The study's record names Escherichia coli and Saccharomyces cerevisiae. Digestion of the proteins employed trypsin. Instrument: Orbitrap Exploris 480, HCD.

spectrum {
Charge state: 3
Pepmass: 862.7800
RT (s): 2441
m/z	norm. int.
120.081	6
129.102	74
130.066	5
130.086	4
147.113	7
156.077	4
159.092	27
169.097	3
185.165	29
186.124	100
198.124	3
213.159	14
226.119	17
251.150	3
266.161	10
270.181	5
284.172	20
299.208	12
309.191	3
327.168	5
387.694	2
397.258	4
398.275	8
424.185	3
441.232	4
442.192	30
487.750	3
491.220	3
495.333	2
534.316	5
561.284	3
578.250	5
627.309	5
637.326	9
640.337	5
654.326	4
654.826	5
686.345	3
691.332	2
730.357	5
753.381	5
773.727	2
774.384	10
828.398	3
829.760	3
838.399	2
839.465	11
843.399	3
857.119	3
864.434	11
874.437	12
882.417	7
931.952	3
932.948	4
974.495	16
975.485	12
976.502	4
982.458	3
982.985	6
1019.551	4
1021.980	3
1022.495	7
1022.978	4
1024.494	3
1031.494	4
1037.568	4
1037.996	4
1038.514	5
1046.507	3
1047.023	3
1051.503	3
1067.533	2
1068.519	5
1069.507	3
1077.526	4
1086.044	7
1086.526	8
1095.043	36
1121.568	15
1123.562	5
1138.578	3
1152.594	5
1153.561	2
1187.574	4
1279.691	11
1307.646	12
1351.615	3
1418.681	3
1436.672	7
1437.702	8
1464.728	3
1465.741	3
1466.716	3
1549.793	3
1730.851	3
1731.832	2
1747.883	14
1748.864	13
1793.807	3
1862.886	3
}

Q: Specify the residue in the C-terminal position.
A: K, lysine.

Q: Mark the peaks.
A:
120.08 → immonium F
129.10 → y1-H2O
130.09 → y1-NH3
147.11 → y1
159.09 → immonium W
185.17 → a2
186.12 → GK internal
198.12 → PQ-CO internal
213.16 → b2
226.12 → PQ internal
251.15 → HI internal
266.16 → y2-H2O
270.18 → b3
284.17 → y2
299.21 → LGK internal
327.17 → PQT internal
387.69 → y6^2
397.26 → y3
398.28 → b4
441.23 → PTLE internal
442.19 → PQTD internal
487.75 → y8^2
491.22 → HCHI internal
495.33 → b5
534.32 → y4
561.28 → y9^2
627.31 → PTLEW internal
637.33 → y5
640.34 → b12^2
654.33 → y10^2
654.83 → y10^2 isotope
774.38 → y6
829.76 → y21^3
839.47 → b8
843.40 → y7-H2O
857.12 → precursor-NH3^3
874.44 → y14^2
931.95 → y15^2
974.50 → y8
1019.55 → b10-H2O
1037.57 → b10
1038.00 → y17-NH3^2
1046.51 → y17^2
1086.04 → y18-H2O^2
1086.53 → b19-H2O^2
1095.04 → y18^2
1121.57 → y9
1187.57 → y20^2
1279.69 → b12
1307.65 → y10
1418.68 → y11-H2O
1436.67 → y11
1465.74 → b13
1549.79 → y12
1730.85 → y14-NH3
1747.88 → y14
1862.89 → y15

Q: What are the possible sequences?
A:
- VLGKPQTDPTLEWFLSHCHIHK	99%